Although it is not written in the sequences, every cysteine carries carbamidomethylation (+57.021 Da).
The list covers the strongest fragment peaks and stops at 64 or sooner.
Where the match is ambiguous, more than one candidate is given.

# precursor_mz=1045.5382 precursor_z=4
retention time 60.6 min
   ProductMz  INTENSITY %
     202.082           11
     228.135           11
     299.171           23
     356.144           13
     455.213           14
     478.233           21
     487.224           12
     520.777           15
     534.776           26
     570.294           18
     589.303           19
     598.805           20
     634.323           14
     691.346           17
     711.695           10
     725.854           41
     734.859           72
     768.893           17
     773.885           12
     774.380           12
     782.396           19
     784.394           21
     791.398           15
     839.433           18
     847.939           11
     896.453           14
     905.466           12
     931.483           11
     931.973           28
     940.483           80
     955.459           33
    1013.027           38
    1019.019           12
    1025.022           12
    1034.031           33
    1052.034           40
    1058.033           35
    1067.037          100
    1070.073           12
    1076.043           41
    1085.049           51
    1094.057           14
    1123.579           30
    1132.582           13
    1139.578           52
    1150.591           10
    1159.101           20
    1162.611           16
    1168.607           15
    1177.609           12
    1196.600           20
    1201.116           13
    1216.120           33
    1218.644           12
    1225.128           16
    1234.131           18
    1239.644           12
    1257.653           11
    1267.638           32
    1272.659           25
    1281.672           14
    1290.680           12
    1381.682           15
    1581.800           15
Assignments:
- b19++, 940.48
- b15++, 734.86
- b11+, 1139.58
- y17-H2O++, 1085.05
- b15-H2O++, 725.85
- b9+, 955.46
- b13+, 1267.64
- b19-NH3++, 931.97
- b10++, 534.78
- internal NLA, 299.17
- b7+, 784.39
- b9++, 478.23
- b12++, 598.81
- b12+, 1196.60
- y5+, 589.30
- b16-H2O++, 782.40
- b11++, 570.29
- y20-H2O++, 1234.13
- b17-NH3++, 839.43
- b14++, 691.35
- a12+, 1168.61
- b16++, 791.40
- b14+, 1381.68
- b16+, 1581.80
- y17++, 1094.06
- b18-NH3++, 896.45
- b13++, 634.32
- internal PEEV, 455.21
- internal PEE, 356.14
- y30+++, 1132.58
- y21-H2O++, 1290.68
- y19-NH3++, 1177.61
- b4+, 487.22
- a13+, 1239.64
- internal NS, 202.08
- b17++, 847.94
- b19-H2O++, 931.48
- internal NL, 228.14
- y18++, 1150.59
Proposed sequence: TNDRPSIGNLAGANSLLNALPEEVIQHTFNLK(hex)SQQAR
Reliability: very low, 35%
Measured neutral mass: 4178.124 Da

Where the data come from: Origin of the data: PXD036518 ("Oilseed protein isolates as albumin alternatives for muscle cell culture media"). Alkaline extraction (pH 12.5), acid precipitation (pH 4.5), resolubilization at pH 7.2, 3 kDa ultrafiltration; DTT/IAA, S-trap trypsin digestion; nanoLC C18 100-min gradient, Orbitrap Exploris 480 DDA. Recorded for this sample: organism: Glycine max; material: soybean protein isolate; extract: alkaline extraction, acid precipitation, soluble at pH 7.2, ultrafiltration 3 kDa. For digestion, trypsin was used. Measured on Orbitrap Exploris 480 (HCD).